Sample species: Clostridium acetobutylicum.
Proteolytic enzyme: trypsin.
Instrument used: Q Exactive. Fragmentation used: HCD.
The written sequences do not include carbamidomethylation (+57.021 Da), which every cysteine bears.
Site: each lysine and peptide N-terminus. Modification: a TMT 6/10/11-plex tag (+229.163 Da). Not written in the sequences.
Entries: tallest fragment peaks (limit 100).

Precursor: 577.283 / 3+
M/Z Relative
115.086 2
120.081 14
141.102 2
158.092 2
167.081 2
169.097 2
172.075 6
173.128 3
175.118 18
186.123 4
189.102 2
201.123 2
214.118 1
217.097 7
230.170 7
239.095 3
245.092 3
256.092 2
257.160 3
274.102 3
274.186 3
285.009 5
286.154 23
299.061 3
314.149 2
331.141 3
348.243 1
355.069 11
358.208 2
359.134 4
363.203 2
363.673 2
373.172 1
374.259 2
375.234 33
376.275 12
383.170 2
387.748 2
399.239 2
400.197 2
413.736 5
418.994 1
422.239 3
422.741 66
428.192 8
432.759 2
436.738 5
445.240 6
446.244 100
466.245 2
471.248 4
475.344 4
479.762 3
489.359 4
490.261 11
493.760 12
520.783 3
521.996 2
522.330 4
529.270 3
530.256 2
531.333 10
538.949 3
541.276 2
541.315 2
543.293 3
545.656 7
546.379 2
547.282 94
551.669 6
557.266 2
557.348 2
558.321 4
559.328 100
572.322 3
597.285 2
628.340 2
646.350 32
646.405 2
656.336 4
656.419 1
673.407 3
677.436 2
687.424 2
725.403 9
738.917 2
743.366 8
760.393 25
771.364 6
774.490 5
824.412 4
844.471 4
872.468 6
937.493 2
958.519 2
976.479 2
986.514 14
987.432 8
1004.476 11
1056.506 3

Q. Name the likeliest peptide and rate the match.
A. TDLPS[Phospho]FNVGDTVR
Posterior probability: 99%

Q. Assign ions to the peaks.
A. 120.081 -> immonium F, 158.092 -> y1-NH3+, 173.128 -> internal TV-CO, 175.118 -> y1+, 186.123 -> internal NV-CO, 201.123 -> internal TV, 214.118 -> internal NV, 230.170 -> whole tag, 256.092 -> internal GDT-H2O, 257.160 -> y2-NH3+, 274.102 -> internal GDT, 274.186 -> y2+, 358.208 -> y3-NH3+, 373.172 -> internal VGDT, 375.234 -> y3+, 446.244 -> b2+, 490.261 -> y4+, 529.270 -> y5-H2O+, 530.256 -> y5-NH3+, 531.333 -> a3+, 541.315 -> b3-H2O+, 547.282 -> y5+, 559.328 -> b3+, 628.340 -> y6-H2O+, 646.350 -> y6+, 725.403 -> b5-H3PO4+, 743.366 -> y7-NH3+, 760.393 -> y7+, 872.468 -> b6-H3PO4+, 976.479 -> y9-H3PO4+, 986.514 -> b7-H3PO4+

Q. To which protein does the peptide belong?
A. Large ribosomal subunit protein bL19 (rplS, Q97I93), residues 15 to 27.

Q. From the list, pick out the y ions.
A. y1, y2, y3, y4, y5, y6 and y7.

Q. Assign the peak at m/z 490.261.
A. m/z 490.261 is labelled y4+, which refers to the last 4 residues (DTVR), charge 1+.